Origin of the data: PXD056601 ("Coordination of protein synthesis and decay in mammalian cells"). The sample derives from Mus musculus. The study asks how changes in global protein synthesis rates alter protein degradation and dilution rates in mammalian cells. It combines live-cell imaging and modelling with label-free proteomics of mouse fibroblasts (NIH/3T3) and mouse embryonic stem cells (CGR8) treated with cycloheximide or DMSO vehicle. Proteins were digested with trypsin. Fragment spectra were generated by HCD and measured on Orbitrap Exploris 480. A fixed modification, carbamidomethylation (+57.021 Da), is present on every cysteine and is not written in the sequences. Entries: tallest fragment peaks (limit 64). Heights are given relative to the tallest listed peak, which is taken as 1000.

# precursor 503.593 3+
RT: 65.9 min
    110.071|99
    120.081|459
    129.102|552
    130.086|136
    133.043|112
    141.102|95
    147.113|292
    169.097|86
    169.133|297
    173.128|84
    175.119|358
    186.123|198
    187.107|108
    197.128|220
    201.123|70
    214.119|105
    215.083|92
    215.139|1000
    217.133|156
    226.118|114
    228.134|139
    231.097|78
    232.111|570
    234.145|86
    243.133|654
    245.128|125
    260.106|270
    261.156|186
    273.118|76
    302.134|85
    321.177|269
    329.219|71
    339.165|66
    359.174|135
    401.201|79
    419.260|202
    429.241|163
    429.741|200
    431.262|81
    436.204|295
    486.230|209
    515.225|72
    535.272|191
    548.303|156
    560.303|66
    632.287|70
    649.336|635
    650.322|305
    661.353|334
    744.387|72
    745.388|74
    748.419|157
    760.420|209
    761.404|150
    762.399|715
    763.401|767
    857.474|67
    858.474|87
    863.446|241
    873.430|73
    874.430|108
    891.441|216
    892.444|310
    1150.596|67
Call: CVVSSLDVTESGKK, near certain
PTMs: only the fixed ones
Formula: C62H109N17O24S
Calculated monoisotopic mass: 1507.7552 Da
Matched intensity: 21%
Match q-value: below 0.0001
Protein's organism: Mus musculus
Fragment assignments:
147.113 → y1
419.260 → y4
548.303 → y5
748.419 → y7
863.446 → y8
1150.596 → y11
260.106 → b2
359.174 → b3
129.102 → y1-H2O
130.086 → y1-NH3
515.225 → b5-H2O
133.043 → a1
232.111 → a2
Probably co-isolated: FPVTEAVNK, charge 2, m/z 502.77; its peaks: b2 245.128, y2 261.156, y4 431.262, y5 560.303, y6 661.353, b7 744.387, y7 760.420, y8 857.474